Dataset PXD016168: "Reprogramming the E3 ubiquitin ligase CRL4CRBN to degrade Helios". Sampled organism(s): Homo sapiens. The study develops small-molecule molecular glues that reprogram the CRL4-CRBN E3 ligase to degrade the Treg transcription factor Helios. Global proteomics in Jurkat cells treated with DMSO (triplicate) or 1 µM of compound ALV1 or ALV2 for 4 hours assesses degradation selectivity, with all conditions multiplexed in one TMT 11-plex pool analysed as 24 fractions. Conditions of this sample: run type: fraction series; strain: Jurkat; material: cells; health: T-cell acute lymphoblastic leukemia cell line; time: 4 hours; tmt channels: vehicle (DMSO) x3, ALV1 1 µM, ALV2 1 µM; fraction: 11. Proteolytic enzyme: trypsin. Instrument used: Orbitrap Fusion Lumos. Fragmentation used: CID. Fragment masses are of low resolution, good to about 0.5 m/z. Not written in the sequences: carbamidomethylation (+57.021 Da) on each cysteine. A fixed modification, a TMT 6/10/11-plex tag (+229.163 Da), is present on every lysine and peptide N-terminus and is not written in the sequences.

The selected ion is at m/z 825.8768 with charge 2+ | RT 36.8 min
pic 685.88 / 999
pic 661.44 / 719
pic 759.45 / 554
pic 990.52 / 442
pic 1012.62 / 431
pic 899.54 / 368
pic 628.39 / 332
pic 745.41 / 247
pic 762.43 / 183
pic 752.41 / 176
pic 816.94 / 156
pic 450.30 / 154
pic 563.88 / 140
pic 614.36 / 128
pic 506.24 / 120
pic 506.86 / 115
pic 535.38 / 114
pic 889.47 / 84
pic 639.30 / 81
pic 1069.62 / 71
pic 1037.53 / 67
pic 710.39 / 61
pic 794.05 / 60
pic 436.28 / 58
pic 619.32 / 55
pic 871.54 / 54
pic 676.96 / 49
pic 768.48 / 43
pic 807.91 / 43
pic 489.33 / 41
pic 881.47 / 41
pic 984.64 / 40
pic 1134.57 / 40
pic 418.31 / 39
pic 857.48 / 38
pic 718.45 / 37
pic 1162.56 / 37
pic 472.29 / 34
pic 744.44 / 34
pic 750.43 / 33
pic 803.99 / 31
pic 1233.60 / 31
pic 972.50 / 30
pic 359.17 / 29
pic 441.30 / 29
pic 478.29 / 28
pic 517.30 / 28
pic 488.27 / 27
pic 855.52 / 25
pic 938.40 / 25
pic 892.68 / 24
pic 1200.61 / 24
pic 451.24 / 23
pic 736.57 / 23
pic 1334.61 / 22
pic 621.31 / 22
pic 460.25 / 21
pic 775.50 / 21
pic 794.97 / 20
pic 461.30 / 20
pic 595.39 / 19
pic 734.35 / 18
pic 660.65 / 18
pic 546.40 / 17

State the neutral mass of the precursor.
Mass (neutral) 1649.739 Da, computed as (m/z − 1.00728) × 2.

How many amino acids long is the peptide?
14 amino acid residues.

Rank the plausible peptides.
{"STAGDTHLGGEDFD": 0.99}

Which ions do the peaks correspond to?
418.31: b2 | 450.30: b7²⁺ | 489.33: b3 | 506.86: b8²⁺ | 535.38: b9²⁺ | 546.40: b4 | 563.88: b10²⁺ | 621.31: y6-H2O | 628.39: b11²⁺ | 639.30: y6 | 661.44: b5 | 685.88: b12²⁺ | 734.35: y7-H2O | 744.44: b6-H2O | 745.41: b6-NH3 | 752.41: y7 | 759.45: b13²⁺ | 762.43: b6 | 816.94: prec-H2O²⁺ | 881.47: b7-H2O | 889.47: y8 | 899.54: b7 | 972.50: y9-H2O | 984.64: a8 | 990.52: y9 | 1012.62: b8 | 1069.62: b9 | 1162.56: y11 | 1233.60: y12 | 1334.61: y13

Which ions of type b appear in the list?
b2, b3, b4, b5, b6, b7, b8, b9, b10, b11, b12 and b13.

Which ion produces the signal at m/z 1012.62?
That peak, m/z 1012.62, is b8: the first 8 residues (STAGDTHL), charge 1+.